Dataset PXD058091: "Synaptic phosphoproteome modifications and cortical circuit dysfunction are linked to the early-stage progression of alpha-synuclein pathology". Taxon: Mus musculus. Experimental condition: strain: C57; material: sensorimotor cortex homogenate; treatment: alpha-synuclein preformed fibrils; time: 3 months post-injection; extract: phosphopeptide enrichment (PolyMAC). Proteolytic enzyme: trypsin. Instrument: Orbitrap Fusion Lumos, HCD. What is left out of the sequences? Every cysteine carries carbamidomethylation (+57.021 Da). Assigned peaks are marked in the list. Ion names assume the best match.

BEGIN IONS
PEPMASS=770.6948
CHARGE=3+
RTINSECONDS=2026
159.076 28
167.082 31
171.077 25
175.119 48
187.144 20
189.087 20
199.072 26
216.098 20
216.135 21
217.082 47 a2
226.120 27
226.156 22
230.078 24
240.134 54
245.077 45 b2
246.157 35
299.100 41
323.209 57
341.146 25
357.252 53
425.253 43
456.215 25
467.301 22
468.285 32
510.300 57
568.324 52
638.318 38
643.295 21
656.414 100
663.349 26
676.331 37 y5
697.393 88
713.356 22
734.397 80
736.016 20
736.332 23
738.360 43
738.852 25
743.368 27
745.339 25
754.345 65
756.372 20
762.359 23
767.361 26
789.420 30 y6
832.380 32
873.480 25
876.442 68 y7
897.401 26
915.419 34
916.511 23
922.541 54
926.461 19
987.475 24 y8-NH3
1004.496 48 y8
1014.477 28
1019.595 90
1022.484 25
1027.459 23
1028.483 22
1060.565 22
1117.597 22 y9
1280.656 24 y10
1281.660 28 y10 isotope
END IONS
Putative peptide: DESQEGKQQYLQSIEDREK
Estimated probability: 90%
PTMs: none
Chemical formula: C95H152N28O39
From protein: Succinate dehydrogenase [ubiquinone] iron-sulfur subunit, mitochondrial (Sdhb, Q9CQA3)
Protein positions: 163-181
Protein's organism: Mus musculus